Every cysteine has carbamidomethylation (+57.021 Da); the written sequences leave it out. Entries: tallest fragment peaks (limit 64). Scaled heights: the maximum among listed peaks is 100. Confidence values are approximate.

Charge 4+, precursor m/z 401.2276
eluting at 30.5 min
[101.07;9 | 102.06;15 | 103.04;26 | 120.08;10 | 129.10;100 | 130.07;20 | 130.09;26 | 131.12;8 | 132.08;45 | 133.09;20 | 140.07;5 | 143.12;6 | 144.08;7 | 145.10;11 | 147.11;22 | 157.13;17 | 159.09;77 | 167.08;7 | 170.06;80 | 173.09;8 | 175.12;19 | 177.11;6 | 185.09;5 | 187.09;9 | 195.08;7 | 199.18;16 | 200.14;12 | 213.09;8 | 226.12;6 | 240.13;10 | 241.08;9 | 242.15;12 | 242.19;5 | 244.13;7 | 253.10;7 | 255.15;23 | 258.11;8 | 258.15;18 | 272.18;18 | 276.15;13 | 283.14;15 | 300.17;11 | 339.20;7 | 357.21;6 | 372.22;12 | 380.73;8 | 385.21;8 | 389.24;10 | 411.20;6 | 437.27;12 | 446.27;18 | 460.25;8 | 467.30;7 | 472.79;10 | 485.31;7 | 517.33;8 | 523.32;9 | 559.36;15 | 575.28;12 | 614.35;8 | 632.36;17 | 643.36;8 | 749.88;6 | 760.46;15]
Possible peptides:
1) WLQETALKDKIEK	firm, 99%
Modifications: none
Chemical formula: C73H120N18O22
Intensity explained: 45%
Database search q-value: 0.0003
Order not fixed by the main ion series: W1-L2, Q3-E4
Assignments: 147.11 = y1; 276.15 = y2; 389.24 = y3; 517.33 = y4; 632.36 = y5; 760.46 = y6; 380.73 = y6++; 437.27 = y7++; 472.79 = y8++; 523.32 = y9++; 300.17 = b2; 129.10 = y1-H2O; 130.09 = y1-NH3; 258.15 = y2-H2O; 614.35 = y5-H2O; 372.22 = y6-NH3++; 643.36 = y11-NH3++; 411.20 = b3-NH3; 272.18 = a2; 357.21 = internal-LKD; 485.31 = internal-LKDK; 101.07 = Q immonium; 102.06 = E immonium; 159.09 = W immonium

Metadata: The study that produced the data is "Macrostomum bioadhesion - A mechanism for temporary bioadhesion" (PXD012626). The sample under study is from Macrostomum lignano. Recorded for this sample: strain: DV1. The protease used was trypsin. MS/MS on Q Exactive, fragmentation by HCD.